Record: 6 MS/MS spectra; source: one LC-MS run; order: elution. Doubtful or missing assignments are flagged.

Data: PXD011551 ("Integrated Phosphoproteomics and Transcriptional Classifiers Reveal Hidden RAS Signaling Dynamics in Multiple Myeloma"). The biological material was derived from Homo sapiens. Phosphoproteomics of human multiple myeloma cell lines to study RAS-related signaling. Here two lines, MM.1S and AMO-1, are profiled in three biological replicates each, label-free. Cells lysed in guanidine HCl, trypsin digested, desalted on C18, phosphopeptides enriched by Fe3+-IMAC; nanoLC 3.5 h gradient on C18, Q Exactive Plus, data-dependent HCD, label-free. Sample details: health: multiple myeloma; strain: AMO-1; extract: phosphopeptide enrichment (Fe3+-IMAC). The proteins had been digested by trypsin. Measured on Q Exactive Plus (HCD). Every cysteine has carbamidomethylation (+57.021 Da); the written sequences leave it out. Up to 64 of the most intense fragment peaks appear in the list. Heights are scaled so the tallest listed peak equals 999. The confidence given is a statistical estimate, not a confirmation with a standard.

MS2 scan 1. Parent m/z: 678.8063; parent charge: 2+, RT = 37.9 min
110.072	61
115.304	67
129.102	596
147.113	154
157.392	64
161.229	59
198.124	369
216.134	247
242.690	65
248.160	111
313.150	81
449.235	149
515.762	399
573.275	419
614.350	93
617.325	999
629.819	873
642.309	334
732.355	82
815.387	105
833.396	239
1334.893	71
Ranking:
  LDS(+79.97)KTDPASNTK (98%)
Intensity explained: 79%
Species: Homo sapiens
Ions assigned:
129.102  y1-H2O
147.113  y1
248.160  y2
449.235  y4
515.762  y10-H3PO4^2
573.275  y11-H3PO4^2
617.325  y6
629.819  p-H3PO4^2
642.309  b6-H3PO4
732.355  y7
815.387  y8-H2O
833.396  y8

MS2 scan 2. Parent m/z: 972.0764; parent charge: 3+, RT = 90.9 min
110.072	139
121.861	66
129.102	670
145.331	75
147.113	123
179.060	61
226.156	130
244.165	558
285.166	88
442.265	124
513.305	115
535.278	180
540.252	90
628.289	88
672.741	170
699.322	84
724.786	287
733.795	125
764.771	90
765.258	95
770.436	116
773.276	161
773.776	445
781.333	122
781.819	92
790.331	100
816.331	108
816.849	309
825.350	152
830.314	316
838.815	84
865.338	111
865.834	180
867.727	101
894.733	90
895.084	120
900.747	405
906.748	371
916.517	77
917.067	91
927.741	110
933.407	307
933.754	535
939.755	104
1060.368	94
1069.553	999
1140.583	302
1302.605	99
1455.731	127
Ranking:
  QRGS(+79.97)ETGS(+79.97)ETHESDLAPSDKEAPTPK (20%)
  QRGS(+79.97)ETGSET(+79.97)HESDLAPSDKEAPTPK (15%)
  QRGS(+79.97)ET(+79.97)GSETHESDLAPSDKEAPTPK (15%)
  QRGSETGS(+79.97)ET(+79.97)HESDLAPSDKEAPTPK (10%)
The fragments leave the site open.
Ions assigned for the leading candidate:
110.072  H immonium
129.102  y1-H2O
147.113  y1
226.156  y2-H2O
244.165  y2
285.166  b2
442.265  y4
513.305  y5
535.278  y10^2
540.252  b5-H3PO4
628.289  int(PSDKEA)
765.258  b13-NH3^2
770.436  y7
1069.553  y10
1140.583  y11
1455.731  y14

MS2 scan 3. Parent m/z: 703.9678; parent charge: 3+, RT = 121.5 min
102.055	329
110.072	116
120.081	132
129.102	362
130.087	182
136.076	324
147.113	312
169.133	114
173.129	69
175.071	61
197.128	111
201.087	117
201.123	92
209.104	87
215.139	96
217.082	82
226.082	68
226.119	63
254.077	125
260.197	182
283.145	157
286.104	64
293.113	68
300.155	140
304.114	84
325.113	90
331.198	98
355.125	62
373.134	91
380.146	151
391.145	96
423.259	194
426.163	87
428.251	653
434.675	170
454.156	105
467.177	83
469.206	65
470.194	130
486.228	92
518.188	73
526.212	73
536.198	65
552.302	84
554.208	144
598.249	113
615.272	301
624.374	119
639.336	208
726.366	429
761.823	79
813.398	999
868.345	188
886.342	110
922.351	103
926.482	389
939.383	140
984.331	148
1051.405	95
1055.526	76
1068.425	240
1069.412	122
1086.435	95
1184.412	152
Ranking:
  KDNQES(+79.97)SDAELSSSEYIK (70%)
  KDNQESS(+79.97)DAELSSSEYIK (25%)
The fragments leave the site open.
Species: Homo sapiens
Ions assigned for the leading candidate:
102.055  E immonium
129.102  y1-H2O
130.087  y1-NH3
136.076  Y immonium
147.113  y1
173.129  int(LS-CO)
175.071  int(SS)
201.087  int(AE)
201.123  int(LS)
217.082  int(SE)
226.119  b2-H2O
260.197  y2
286.104  int(SSE-H2O)
293.113  int(EY)
304.114  int(SSE)
380.146  int(SEY)
391.145  int(SSSE)
423.259  y3
467.177  int(SSEY)
469.206  b4-NH3
486.228  b4
552.302  y4
598.249  b5-NH3
615.272  b5
639.336  y5
726.366  y6
813.398  y7
868.345  y15-NH3^2
926.482  y8
984.331  b8
1055.526  y9
1086.435  b10-H3PO4
1184.412  b10

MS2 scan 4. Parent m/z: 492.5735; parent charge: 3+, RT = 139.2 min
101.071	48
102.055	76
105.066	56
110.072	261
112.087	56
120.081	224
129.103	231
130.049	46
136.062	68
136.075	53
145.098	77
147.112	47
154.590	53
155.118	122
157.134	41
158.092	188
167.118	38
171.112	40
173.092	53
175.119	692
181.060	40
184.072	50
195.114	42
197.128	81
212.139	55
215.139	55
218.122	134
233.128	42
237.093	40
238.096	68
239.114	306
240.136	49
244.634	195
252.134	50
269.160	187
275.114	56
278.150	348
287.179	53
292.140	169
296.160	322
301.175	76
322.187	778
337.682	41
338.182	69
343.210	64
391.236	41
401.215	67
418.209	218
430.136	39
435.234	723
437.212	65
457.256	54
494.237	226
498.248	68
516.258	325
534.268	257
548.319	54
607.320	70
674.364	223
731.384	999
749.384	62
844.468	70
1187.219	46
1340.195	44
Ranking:
  HTPPTIGGS(+79.97)LPYR (99%)
Intensity explained: 59%
Species: Homo sapiens
Ions assigned:
110.072  H immonium
112.087  R-NH3 immonium
136.075  Y immonium
158.092  y1-NH3
167.118  int(PP-CO)
171.112  int(IG)
175.119  y1
195.114  int(PP)
197.128  int(TI-H2O)
215.139  int(TI)
218.122  y3^2
239.114  b2
278.150  int(TPP-H2O)
296.160  int(TPP)
337.682  y6-H3PO4^2
338.182  y2
418.209  y3-NH3
435.234  y3
516.258  b5-H2O
534.268  b5
548.319  y4
674.364  y6-H3PO4
731.384  y7-H3PO4
844.468  y8-H3PO4

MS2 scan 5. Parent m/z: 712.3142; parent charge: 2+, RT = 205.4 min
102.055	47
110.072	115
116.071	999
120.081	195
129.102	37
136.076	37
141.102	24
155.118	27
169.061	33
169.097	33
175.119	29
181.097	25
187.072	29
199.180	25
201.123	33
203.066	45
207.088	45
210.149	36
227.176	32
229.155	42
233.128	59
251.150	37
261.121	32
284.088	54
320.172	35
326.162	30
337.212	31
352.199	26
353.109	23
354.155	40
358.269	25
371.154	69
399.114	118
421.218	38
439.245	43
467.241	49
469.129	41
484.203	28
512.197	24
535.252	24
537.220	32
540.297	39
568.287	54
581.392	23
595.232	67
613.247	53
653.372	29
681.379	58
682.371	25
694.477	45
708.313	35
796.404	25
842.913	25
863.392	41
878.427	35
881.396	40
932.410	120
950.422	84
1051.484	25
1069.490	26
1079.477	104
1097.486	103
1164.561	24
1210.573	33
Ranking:
  EGDDLTLHS(+79.97)FLP (60%)
  EGDDLT(+79.97)LHSFLP (30%)
The fragments leave the site open.
Species: Homo sapiens
Ions assigned for the leading candidate:
102.055  a1
110.072  H immonium
116.071  y1
120.081  F immonium
169.061  b2-H2O
187.072  b2
229.155  y2
251.150  int(LH)
284.088  b3-H2O
352.199  int(TLH)
399.114  b4-H2O
512.197  b5-H2O
613.247  b6-H2O
863.392  b8-H2O
881.396  b8
950.422  b9-H3PO4
1097.486  b10-H3PO4
1210.573  b11-H3PO4

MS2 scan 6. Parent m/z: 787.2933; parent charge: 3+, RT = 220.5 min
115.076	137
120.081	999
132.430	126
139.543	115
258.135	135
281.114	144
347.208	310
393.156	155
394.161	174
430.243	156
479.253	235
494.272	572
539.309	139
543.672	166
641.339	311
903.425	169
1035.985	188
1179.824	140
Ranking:
  (+42.01)-SSGYS(+79.97)S(+79.97)LEEDAEDFFFTAR (10%)
  (+42.01)-SS(+79.97)GYSS(+79.97)LEEDAEDFFFTAR (5%)
  (+42.01)-S(+79.97)SGYSS(+79.97)LEEDAEDFFFTAR (5%)
  (+42.01)-SS(+79.97)GYS(+79.97)SLEEDAEDFFFTAR (5%)
The fragments leave the site open.
Ions assigned for the leading candidate:
120.081  F immonium
347.208  y3
494.272  y4
641.339  y5
903.425  y7